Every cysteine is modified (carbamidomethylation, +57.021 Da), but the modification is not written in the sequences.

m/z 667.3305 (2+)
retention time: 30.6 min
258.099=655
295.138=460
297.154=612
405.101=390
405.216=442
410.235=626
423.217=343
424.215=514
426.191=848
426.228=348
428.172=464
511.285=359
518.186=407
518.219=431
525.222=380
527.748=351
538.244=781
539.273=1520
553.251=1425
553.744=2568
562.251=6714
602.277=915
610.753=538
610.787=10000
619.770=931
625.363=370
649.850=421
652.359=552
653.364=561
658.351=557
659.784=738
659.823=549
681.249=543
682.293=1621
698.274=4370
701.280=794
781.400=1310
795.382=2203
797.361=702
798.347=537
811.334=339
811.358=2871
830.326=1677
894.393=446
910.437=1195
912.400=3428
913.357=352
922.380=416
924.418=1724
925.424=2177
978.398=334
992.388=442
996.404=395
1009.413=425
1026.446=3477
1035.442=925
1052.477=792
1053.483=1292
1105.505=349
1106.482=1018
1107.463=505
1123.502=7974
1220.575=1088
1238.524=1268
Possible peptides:
1) LPAQELEEYNK 99%
PTMs: none
Formula: C59H92N14O21
Theoretical neutral mass: 1332.6561 Da
Precursor error: -7.3 ppm
Cleavages seen: 8 of 10
Measured neutral mass: 1332.646 Da
Specificity: one end was not made by the enzyme
Residues the ladder does not order: Y9-K11
Assignments:
297.154 → internal-PAQ
410.235 → b4+
424.215 → y3+
426.191 → internal-PAQE
511.285 → a5+
539.273 → b5+
553.251 → y4+
553.744 → y9-NH3++
602.277 → y10-NH3++
610.787 → y10++
652.359 → b6+
682.293 → y5+
781.400 → b7+
795.382 → y6+
910.437 → b8+
924.418 → y7+
1035.442 → y8-NH3+
1052.477 → y8+
1105.505 → y9-H2O+
1106.482 → y9-NH3+
1123.502 → y9+
1220.575 → y10+

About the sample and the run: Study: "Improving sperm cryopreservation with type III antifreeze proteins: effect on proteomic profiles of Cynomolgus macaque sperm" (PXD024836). Recorded for this sample: organism: Macaca fascicularis; material: sperm. Proteins were cut into peptides with trypsin. Mass spectrometer: timsTOF Pro.